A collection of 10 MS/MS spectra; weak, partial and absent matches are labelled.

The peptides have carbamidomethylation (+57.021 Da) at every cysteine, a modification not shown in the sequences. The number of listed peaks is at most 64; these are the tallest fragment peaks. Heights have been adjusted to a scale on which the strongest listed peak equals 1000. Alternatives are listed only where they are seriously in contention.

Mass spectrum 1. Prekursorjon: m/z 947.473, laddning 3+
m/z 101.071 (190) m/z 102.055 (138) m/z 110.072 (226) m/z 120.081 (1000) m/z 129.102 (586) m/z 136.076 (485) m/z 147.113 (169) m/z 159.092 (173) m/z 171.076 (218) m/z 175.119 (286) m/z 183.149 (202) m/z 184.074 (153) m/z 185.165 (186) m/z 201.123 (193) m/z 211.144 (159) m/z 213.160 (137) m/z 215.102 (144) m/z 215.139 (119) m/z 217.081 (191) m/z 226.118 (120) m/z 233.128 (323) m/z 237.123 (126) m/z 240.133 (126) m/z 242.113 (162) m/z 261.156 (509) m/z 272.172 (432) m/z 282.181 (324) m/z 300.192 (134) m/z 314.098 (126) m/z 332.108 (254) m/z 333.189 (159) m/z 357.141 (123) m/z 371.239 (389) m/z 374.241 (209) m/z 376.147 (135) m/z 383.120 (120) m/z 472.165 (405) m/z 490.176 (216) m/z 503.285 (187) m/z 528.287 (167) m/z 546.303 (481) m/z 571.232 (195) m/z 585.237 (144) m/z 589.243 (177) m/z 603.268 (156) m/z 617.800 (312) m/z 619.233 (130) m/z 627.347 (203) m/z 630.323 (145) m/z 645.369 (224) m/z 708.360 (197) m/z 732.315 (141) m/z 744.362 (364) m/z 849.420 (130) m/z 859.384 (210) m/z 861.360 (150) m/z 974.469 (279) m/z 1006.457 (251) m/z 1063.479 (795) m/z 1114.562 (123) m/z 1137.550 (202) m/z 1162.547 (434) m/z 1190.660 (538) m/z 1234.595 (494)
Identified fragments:
147.113,y1
261.156,y3
374.241,y4
503.285,y5
974.469,y9
1137.550,y10
1234.595,y11
617.800,y11^2+
201.123,b2
300.192,b3
1114.562,b10
129.102,y1-H2O
282.181,b3-H2O
619.233,internal-PYDEN
732.315,internal-PYDENI
102.055,E immonium
120.081,F immonium
136.076,Y immonium
Peptide: LSVINDTIEEFSTGVPYDENIEIGGK via the M+1 peak
ID confidence: 90%
Monoisotopic mass: 2838.3811 Da
Share of listed intensity explained: 35%
Bonds covered: 10 of 25
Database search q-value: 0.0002
Source protein: Small ribosomal subunit protein mS47 (ehd3, Q1K7A4)
Protein's organism: Neurospora crassa

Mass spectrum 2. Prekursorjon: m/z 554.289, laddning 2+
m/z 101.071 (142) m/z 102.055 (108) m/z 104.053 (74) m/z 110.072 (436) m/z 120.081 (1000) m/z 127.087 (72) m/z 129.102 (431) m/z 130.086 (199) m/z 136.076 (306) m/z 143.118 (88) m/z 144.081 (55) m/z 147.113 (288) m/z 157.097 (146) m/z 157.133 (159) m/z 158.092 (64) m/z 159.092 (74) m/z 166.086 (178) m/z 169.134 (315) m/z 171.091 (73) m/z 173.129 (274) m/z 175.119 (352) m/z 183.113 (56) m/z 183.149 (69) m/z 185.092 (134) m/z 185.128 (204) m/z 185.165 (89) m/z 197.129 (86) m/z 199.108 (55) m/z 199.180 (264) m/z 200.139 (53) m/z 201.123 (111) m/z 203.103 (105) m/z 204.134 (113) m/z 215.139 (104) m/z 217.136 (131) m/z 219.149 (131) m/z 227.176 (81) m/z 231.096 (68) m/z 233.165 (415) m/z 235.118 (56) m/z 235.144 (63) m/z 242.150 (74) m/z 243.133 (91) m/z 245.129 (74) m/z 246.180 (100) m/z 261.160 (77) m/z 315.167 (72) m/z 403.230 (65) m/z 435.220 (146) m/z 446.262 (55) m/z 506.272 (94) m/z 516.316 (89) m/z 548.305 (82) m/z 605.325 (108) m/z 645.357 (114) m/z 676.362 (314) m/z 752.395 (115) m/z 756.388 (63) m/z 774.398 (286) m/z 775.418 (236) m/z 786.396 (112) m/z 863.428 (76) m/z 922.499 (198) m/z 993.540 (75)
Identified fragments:
147.113,y1
204.134,y2
446.262,y4
922.499,y8
185.092,b2
774.398,b7
129.102,y1-H2O
130.086,y1-NH3
315.167,y3-H2O
756.388,b7-H2O
157.097,a2
102.055,E immonium
120.081,F immonium
Peptide: SPESFILEGK via the M+1 peak
ID confidence: 99%
Monoisotopic mass: 1105.5655 Da
Share of listed intensity explained: 31%
Bonds covered: 5 of 9
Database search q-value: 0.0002
Source protein: Nucleolar protein 12 (nop-12, Q7S2L7)
Protein's organism: Neurospora crassa

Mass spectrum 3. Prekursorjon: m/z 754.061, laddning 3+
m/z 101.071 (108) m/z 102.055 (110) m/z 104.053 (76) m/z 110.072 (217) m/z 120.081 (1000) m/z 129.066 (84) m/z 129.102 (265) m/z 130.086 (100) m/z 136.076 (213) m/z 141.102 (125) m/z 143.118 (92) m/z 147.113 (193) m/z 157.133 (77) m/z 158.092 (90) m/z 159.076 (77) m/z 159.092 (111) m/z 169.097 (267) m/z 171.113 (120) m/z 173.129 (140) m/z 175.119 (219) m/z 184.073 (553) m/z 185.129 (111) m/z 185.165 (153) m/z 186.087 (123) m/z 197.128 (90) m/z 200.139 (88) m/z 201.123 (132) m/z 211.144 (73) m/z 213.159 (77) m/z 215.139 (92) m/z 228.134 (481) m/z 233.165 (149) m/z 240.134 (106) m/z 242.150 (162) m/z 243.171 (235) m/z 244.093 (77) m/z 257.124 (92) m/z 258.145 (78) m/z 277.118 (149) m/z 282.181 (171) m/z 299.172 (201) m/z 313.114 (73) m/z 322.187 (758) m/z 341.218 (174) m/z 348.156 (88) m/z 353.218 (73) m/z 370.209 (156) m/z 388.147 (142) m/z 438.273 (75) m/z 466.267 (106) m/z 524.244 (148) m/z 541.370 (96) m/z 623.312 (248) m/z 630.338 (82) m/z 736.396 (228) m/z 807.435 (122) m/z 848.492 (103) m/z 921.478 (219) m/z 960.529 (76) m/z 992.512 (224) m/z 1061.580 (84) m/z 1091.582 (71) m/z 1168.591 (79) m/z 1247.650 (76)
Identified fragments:
175.119,y1
322.187,y2
524.244,y4
623.312,y5
736.396,y6
807.435,y7
921.478,y8
992.512,y9
1091.582,y10
228.134,b2
341.218,b3
1168.591,b14
158.092,y1-NH3
466.267,b5-NH3
200.139,a2
101.071,internal-AG-CO
129.066,internal-AG
143.118,internal-GL-CO
157.133,internal-LA-CO
159.076,internal-AS
171.113,internal-GL
185.129,internal-LA
185.165,internal-LV-CO
186.087,internal-AN
213.159,internal-LV
242.150,internal-GLA
244.093,internal-GAD
257.124,internal-ANA
299.172,internal-NLA
370.209,internal-NLAA
120.081,F immonium
Peptide: INLAAGGLASGGADVANALVSDFR via the M+1 peak
ID confidence: 90%
Monoisotopic mass: 2258.1655 Da
Share of listed intensity explained: 56%
Bonds covered: 11 of 23
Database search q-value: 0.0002
Source protein: Oligopeptide transporter (NCU09874, Q7S240)
Protein's organism: Neurospora crassa

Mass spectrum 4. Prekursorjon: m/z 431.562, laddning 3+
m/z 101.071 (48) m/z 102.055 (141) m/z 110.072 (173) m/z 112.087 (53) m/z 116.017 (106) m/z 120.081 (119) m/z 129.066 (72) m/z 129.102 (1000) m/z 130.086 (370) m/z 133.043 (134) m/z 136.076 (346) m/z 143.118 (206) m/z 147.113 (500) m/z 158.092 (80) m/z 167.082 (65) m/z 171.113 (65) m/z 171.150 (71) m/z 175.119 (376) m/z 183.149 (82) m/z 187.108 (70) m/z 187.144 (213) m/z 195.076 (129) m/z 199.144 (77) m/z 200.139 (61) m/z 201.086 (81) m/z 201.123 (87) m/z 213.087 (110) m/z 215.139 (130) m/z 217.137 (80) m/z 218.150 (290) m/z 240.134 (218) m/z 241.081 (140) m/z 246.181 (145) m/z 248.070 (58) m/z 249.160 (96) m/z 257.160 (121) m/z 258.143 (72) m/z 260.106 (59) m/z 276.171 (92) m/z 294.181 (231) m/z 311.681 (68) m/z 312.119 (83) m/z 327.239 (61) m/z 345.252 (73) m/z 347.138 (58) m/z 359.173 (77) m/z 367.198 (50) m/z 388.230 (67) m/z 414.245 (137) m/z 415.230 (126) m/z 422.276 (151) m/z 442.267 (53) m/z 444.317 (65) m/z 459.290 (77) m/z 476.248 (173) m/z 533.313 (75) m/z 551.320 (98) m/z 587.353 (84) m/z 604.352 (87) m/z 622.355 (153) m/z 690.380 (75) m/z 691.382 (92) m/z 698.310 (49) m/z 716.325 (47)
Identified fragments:
147.113,y1
246.181,y2
345.252,y3
444.317,y4
604.352,y5
691.382,y6
327.239,b3
442.267,b4
129.102,y1-H2O
130.086,y1-NH3
133.043,C(cam) immonium
Peptide: KVVN[Deamidated]CSCVVVK
ID confidence: 98%
Monoisotopic mass: 1291.6628 Da
Share of listed intensity explained: 30%
Bonds covered: 8 of 10
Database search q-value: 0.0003
Source protein: 40S ribosomal protein S12 (NCU06432, Q7RV74)
Protein's organism: Neurospora crassa

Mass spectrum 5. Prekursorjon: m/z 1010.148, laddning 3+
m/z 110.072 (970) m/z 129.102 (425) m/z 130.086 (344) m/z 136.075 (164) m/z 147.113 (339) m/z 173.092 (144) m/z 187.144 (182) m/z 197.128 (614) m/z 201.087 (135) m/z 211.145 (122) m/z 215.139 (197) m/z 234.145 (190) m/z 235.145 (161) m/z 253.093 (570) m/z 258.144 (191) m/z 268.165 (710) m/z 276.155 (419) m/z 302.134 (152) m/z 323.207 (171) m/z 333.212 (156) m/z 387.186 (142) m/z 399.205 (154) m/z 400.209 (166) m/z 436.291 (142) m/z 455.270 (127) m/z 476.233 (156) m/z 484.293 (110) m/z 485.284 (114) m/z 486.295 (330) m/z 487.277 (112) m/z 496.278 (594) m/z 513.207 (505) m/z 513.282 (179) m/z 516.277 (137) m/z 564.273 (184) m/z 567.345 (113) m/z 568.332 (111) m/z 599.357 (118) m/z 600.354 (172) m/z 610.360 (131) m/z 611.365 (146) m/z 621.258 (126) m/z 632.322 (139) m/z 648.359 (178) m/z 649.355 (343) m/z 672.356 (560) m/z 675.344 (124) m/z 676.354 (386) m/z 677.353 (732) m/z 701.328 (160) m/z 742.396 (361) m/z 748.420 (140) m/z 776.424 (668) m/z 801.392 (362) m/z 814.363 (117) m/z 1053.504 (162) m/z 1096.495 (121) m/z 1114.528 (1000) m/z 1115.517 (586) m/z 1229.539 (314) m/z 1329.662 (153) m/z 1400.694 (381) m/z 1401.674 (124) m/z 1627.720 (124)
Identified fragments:
147.113,y1
276.155,y2
476.233,y4
672.356,y6
801.392,y7
1114.528,y10
1229.539,y11
215.139,b2
1053.504,b10
1329.662,b12
1400.694,b13
129.102,y1-H2O
130.086,y1-NH3
258.144,y2-H2O
387.186,y3-H2O
1096.495,y10-H2O
197.128,b2-H2O
268.165,b3-H2O
187.144,a2
173.092,internal-TA
201.087,internal-EA
253.093,internal-HD
302.134,internal-ATE
513.207,internal-PYHD
110.072,H immonium
136.075,Y immonium
Peptide: ITATEALSHEYLAPYHDPTDEPVAEEK via the M+2 peak
ID confidence: 90%
Monoisotopic mass: 3025.4193 Da
Share of listed intensity explained: 53%
Bonds covered: 11 of 26
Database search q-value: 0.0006
Source protein: Mitogen-activated protein kinase hog-1 (hog-1, Q96TL5)
Protein's organism: Neurospora crassa

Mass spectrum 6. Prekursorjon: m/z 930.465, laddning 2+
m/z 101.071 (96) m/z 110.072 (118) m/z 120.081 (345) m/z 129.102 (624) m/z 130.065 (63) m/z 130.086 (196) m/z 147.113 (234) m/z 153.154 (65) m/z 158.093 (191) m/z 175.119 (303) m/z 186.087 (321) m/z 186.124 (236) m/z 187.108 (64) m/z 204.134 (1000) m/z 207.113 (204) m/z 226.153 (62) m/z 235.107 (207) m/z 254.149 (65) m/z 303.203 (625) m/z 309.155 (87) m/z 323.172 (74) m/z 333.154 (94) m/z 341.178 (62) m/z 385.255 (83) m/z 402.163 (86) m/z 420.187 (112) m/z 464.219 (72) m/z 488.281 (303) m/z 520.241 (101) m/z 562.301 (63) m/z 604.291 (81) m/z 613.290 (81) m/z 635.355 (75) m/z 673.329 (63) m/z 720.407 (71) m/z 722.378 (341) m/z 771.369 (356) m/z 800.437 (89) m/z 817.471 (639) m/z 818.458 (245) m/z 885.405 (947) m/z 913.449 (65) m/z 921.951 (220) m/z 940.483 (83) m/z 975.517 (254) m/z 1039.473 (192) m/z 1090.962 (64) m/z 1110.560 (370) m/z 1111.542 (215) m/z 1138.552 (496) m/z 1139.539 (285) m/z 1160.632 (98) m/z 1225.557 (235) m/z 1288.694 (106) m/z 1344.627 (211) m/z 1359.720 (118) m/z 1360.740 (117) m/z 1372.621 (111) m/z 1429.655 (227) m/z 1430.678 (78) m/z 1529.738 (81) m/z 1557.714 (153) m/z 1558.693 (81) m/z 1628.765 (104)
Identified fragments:
147.113,y1
204.134,y2
303.203,y3
488.281,y5
635.355,y6
722.378,y7
975.517,y10
771.369,b6
885.405,b7
1039.473,b9
520.241,b9^2+
1138.552,b10
1225.557,b11
613.290,b11^2+
1429.655,b13
1557.714,b14
129.102,y1-H2O
130.086,y1-NH3
186.124,y2-H2O
187.108,y2-NH3
1344.627,y13-NH3
604.291,b11-H2O^2+
921.951,parent-NH3^2+
158.093,internal-GQ-CO
186.087,internal-GQ
207.113,internal-SF-CO
235.107,internal-SF
254.149,internal-PGV
333.154,internal-FGQ
341.178,internal-PGVS
420.187,internal-SFGQ
101.071,Q immonium
120.081,F immonium
Peptide: ENVREE[Methyl]NPGVSFGQVGK
ID confidence: 25%
Also possible: ENVRE[Methyl]ENPGVSFGQVGK - 25%; E[Methyl]NVREENPGVSFGQVGK - 20%; ENVR[Methyl]EENPGVSFGQVGK - 20%

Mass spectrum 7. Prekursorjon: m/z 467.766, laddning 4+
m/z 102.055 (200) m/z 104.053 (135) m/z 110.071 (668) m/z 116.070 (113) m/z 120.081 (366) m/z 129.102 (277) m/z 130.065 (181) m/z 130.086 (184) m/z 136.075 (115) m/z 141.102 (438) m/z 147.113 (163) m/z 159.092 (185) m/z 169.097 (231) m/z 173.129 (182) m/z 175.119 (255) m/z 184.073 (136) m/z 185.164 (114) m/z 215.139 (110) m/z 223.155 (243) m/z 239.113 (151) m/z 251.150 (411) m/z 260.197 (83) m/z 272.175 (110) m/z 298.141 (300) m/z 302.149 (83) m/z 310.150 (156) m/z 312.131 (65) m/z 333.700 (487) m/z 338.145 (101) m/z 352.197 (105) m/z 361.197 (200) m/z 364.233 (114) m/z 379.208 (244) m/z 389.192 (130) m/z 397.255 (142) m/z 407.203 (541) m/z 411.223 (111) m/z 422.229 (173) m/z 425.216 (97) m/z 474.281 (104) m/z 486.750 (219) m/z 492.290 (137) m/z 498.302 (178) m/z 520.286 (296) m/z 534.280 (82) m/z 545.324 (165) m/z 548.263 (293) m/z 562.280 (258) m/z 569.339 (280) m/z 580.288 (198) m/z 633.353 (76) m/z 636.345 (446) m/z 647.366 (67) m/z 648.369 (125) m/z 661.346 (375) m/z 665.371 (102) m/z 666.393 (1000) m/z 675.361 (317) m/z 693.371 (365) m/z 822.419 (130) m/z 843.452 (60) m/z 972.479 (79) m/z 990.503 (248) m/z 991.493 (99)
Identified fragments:
147.113,y1
260.197,y2
397.255,y3
498.302,y4
569.339,y5
666.393,y6
333.700,y6^2+
580.288,b4
693.371,b5
990.503,b8
129.102,y1-H2O
130.086,y1-NH3
312.131,b2-H2O
425.216,b3-H2O
562.280,b4-H2O
675.361,b5-H2O
843.452,b7-H2O
422.229,b7-H2O^2+
486.750,b8-H2O^2+
116.070,a1
302.149,a2
141.102,internal-PA-CO
169.097,internal-PA
223.155,internal-LH-CO
239.113,internal-TH
251.150,internal-LH
298.141,internal-PAE
310.150,internal-ATH
352.197,internal-THI
364.233,internal-LHL
407.203,internal-PATH
411.223,internal-LPAE
520.286,internal-PATHI
102.055,E immonium
110.071,H immonium
159.092,W immonium
Peptide: E[Methyl]WLHLPAEIVPATHIK
ID confidence: 85%
Monoisotopic mass: 1867.0356 Da
Share of listed intensity explained: 66%
Bonds covered: 9 of 15
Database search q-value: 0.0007
Source protein: Plectin/eS10 N-terminal domain-containing protein (NCU06743, F5HE85)
Protein's organism: Neurospora crassa

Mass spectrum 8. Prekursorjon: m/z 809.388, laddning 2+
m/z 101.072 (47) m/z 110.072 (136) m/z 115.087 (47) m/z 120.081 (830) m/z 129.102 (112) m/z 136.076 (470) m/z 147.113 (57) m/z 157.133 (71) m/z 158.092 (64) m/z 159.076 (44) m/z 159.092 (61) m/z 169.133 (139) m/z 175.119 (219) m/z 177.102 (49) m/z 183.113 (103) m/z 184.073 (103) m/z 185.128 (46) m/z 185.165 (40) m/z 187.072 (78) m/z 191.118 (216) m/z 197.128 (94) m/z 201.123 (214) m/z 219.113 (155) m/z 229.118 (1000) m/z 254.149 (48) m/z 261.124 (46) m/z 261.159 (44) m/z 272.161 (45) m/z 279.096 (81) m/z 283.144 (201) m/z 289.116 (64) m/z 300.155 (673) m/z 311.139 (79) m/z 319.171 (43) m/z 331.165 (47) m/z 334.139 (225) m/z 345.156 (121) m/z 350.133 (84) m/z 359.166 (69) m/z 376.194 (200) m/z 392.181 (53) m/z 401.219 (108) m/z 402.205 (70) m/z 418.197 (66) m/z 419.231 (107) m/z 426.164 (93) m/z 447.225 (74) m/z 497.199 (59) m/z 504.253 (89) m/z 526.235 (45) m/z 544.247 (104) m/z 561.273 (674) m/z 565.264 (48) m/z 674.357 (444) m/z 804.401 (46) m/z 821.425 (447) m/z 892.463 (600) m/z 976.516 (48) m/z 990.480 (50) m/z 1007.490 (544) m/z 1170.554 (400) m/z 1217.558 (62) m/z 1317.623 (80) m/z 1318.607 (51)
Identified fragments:
175.119,y1
319.171,y3
376.194,y4
504.253,y5
561.273,y6
674.357,y7
821.425,y8
892.463,y9
1007.490,y10
1170.554,y11
1317.623,y12
229.118,b2
300.155,b3
447.225,b4
158.092,y1-NH3
359.166,y4-NH3
544.247,y6-NH3
804.401,y8-NH3
201.123,a2
272.161,a3
419.231,a4
159.076,internal-DA-CO
187.072,internal-DA
191.118,internal-AF-CO
219.113,internal-AF
261.159,internal-FL
279.096,internal-YD
283.144,internal-FY-CO
311.139,internal-FY
334.139,internal-DAF
350.133,internal-YDA
426.164,internal-FYD
497.199,internal-DAFY
101.072,Q immonium
120.081,F immonium
136.076,Y immonium
Peptide: LDAFYDAFLGQGGSR via the M+1 peak
ID confidence: 99%
Monoisotopic mass: 1615.7631 Da
Share of listed intensity explained: 82%
Bonds covered: 12 of 14
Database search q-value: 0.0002
Source protein: Large ribosomal subunit protein mL57 (mrpl15, Q7S1R6)
Protein's organism: Neurospora crassa

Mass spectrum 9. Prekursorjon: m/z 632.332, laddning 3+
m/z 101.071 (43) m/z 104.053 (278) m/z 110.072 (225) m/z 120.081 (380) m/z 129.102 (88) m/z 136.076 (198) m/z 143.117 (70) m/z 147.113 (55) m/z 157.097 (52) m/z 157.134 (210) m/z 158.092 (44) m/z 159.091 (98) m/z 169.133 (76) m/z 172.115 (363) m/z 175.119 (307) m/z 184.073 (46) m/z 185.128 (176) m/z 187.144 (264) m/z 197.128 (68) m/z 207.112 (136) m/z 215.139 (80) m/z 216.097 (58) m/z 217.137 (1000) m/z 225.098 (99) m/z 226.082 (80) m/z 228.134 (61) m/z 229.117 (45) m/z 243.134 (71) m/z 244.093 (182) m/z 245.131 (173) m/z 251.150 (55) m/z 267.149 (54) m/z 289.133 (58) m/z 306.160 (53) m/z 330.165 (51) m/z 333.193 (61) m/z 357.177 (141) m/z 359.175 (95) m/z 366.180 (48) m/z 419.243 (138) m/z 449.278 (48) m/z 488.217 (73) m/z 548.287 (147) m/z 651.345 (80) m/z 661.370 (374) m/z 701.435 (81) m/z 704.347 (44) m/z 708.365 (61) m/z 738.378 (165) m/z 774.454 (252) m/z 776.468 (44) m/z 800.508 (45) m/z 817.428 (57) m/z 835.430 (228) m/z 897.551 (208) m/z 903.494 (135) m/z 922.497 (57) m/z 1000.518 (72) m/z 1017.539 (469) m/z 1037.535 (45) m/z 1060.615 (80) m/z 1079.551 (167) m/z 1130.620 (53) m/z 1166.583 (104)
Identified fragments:
175.119,y1
651.345,y5
738.378,y6
835.430,y7
1079.551,y9
1166.583,y10
185.128,b2
158.092,y1-NH3
157.134,a2
366.180,internal-AFF
110.072,H immonium
120.081,F immonium
Peptide: IAFFLHSPFPSSEFLR
ID confidence: 90%
Monoisotopic mass: 1893.9778 Da
Share of listed intensity explained: 24%
Bonds covered: 7 of 15
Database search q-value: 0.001
Source protein: Trehalose-phosphatase (NCU05041, Q7RX47)
Protein's organism: Neurospora crassa

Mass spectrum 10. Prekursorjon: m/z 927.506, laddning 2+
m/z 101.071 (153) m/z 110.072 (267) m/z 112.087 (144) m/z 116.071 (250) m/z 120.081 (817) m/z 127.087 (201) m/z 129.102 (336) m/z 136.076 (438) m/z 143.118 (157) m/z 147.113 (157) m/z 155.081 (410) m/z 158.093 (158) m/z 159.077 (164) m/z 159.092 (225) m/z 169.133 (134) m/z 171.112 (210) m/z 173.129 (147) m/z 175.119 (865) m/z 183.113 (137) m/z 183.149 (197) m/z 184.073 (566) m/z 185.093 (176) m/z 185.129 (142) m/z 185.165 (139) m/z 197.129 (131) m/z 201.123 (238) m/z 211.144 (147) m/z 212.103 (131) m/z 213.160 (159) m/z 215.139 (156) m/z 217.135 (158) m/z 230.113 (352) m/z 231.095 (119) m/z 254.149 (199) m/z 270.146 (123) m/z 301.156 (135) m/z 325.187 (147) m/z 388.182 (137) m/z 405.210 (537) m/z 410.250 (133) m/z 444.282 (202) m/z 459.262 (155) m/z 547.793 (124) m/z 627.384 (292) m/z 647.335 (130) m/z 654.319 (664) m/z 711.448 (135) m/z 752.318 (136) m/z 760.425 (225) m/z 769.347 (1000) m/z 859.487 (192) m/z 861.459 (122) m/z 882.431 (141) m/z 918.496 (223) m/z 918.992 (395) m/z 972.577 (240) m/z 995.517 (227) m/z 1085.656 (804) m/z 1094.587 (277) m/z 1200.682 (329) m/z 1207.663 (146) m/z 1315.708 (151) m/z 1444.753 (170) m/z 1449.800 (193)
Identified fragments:
175.119,y1
405.210,y3
647.335,y5
760.425,y6
859.487,y7
972.577,y8
1085.656,y9
1200.682,y10
1315.708,y11
1444.753,y12
155.081,b2
254.149,b3
410.250,b4
654.319,b6
769.347,b7
882.431,b8
995.517,b9
1094.587,b10
547.793,b10^2+
1207.663,b11
1449.800,b13
158.093,y1-NH3
388.182,y3-NH3
752.318,b7-NH3
127.087,a2
918.496,parent-H2O^2+
918.992,parent-NH3^2+
169.133,internal-PV-CO
185.165,internal-LV-CO
197.129,internal-PV
213.160,internal-LV
112.087,R-NH3 immonium
Peptide: GPVREDDILVLLESE[Methyl]R
ID confidence: 90%
Monoisotopic mass: 1852.9894 Da
Share of listed intensity explained: 56%
Bonds covered: 12 of 15
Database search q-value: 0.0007
Source protein: Small ribosomal subunit protein eS28 (rps-28, Q7S6W5)
Protein's organism: Neurospora crassa

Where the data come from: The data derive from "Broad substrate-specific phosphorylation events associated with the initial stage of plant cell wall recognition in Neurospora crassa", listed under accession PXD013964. The sample was prepared from Neurospora crassa. The sample: strain: FGSC 2489; genotype: wild type; medium: Vogel's salts, pre-grown on 2% sucrose; treatment: glucomannodextrins; dose: 2 mM; time: 2 minute. Proteins were subjected to digestion with trypsin. Measurements were performed with Q Exactive as the instrument.